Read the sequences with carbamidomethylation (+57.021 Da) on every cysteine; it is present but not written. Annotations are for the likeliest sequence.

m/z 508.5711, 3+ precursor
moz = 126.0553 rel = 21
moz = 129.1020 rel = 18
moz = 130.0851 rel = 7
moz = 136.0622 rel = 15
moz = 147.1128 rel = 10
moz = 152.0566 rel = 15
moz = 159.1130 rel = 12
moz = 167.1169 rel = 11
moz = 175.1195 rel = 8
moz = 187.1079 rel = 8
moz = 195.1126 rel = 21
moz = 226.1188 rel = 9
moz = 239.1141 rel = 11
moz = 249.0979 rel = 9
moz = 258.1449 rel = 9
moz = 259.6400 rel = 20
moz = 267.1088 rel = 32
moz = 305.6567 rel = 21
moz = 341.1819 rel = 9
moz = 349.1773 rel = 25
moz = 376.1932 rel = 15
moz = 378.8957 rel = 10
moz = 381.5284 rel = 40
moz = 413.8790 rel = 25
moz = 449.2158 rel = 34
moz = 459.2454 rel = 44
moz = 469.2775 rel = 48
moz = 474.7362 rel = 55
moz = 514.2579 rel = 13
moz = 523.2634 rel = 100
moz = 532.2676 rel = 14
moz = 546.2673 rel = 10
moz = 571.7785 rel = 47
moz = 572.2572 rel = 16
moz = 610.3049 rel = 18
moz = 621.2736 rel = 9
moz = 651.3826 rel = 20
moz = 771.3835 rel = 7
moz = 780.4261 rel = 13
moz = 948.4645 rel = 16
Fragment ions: [(175.1195, "y1 +R"), (376.1932, "y3 +SN"), (610.3049, "y5 +PH"), (305.6567, "y5^2"), (572.2572, "y10^2"), (187.1079, "b2 +VS"), (948.4645, "y9-H3PO4"), (474.7362, "y9-H3PO4^2"), (523.2634, "y10-H3PO4^2"), (159.1130, "a2")]
Call: VSPPPPTAS(ph)PHSNR (0.55); else VSPPPPT(ph)ASPHSNR (0.45)
Protein: Interferon regulatory factor 2-binding protein 2 (IRF2BP2, Q7Z5L9)
Location: 398-411

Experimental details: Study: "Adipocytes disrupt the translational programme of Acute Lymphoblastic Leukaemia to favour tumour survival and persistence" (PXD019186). The sample was prepared from Homo sapiens. Sample details: strain: Nalm-6; material: leukaemia cells isolated from co-culture; health: acute lymphoblastic leukaemia; medium: RPMI 1640 with 10% FBS; extract: phosphopeptides (TiO2 enrichment). Proteins were proteolysed with trypsin. Instrument for these spectra: Q Exactive.